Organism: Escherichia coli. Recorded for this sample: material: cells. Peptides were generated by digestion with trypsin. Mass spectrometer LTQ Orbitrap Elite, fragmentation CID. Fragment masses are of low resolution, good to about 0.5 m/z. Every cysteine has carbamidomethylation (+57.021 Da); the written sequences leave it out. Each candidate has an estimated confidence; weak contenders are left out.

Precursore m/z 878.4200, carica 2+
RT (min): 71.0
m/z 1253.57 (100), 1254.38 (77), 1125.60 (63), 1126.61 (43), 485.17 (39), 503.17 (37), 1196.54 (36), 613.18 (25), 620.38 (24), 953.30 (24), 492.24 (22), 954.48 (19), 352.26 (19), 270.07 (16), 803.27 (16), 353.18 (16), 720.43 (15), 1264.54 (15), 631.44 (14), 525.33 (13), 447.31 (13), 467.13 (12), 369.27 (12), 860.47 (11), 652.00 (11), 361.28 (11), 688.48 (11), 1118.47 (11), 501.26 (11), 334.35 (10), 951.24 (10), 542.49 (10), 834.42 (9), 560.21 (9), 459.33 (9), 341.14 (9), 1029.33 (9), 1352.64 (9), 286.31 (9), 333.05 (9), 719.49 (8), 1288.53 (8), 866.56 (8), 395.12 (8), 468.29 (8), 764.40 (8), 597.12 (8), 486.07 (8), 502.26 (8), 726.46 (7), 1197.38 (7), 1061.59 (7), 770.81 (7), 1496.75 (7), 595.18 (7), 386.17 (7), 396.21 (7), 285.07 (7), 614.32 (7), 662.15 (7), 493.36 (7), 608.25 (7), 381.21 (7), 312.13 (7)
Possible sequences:
1. SQSTVGAGDSM(+15.99)VGAMTLK, almost certain
Mods: oxidation on M11 | Mass error: +4.3 ppm | Intensity explained: 64% | Taxon: Escherichia coli | Residues the ladder does not order: S1-Q2, S3-T4, G13-A14, L17-K18
Fragment annotation:
y3 361.28
y4 492.24
y6 620.38
y7 719.49
y8 866.56
y9 953.30
y11 1125.60
y12 1196.54
y13 1253.57
y14 1352.64
y16 2+ 770.81
b5 503.17
b6 560.21
b7 631.44
b8 688.48
b9 803.27
b14 1264.54
b16 1496.75
b3-H2O 285.07
b4-H2O 386.17
b5-H2O 485.17
b7-H2O 613.18
b12-H2O 1118.47
y4 isotope 493.36
y11 isotope 1126.61
y12 isotope 1197.38
y13 isotope 1254.38